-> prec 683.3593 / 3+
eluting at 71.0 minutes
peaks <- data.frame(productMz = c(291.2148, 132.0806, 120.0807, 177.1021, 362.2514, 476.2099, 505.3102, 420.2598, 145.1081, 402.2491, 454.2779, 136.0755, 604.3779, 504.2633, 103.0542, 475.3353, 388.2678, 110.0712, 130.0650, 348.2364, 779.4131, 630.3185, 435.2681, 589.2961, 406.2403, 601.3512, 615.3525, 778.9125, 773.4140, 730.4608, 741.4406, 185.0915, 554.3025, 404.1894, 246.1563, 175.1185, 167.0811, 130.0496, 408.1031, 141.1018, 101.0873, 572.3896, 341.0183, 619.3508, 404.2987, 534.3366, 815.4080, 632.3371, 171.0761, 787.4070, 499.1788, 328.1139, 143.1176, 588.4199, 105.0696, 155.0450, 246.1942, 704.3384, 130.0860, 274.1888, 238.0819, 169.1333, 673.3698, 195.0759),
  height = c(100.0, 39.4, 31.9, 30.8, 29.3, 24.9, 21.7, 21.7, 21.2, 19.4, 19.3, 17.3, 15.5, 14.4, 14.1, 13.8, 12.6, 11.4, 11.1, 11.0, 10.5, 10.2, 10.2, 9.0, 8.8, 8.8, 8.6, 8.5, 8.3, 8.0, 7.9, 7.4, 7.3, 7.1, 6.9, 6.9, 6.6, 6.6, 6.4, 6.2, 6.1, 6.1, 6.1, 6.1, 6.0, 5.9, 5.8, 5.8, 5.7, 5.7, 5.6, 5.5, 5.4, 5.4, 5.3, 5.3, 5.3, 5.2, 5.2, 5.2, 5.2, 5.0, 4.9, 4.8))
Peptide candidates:
1. [iTRAQ4plex]-MLDAEDIVGTARPDEK[iTRAQ4plex] (90%)
Modifications: an iTRAQ 4-plex tag on the N-terminus and an iTRAQ 4-plex tag on K16; Chemical formula: C81[13C]6H146N22[15N]2O30S; Intensity explained: 26%; Cleavages seen: 6 of 15; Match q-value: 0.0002; From protein: Alpha-actinin-1 (ACTN1, P12814); Location: 221-236; Observed mass: 2047.056 Da; Stretches of unproven order: M1-D3, A4-E5, I7-R12, P13-D14
Assigned peaks:
intact tag: 145.1081
y1-NH3: 274.1888
y1: 291.2148
y2-H2O: 402.2491
y2: 420.2598
b3: 504.2633
y10^2: 615.3525
y4: 632.3371
b5: 704.3384

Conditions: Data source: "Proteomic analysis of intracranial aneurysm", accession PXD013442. The sample was taken from Homo sapiens. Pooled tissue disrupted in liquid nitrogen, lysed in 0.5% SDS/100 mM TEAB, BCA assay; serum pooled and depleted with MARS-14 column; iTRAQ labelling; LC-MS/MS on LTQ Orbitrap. The sample: material: brain vessel tissue; groups in itraq mix: control and three intracranial aneurysm subgroups (pooled). The protease here was trypsin. Fragmentation by HCD; spectra measured on LTQ Orbitrap.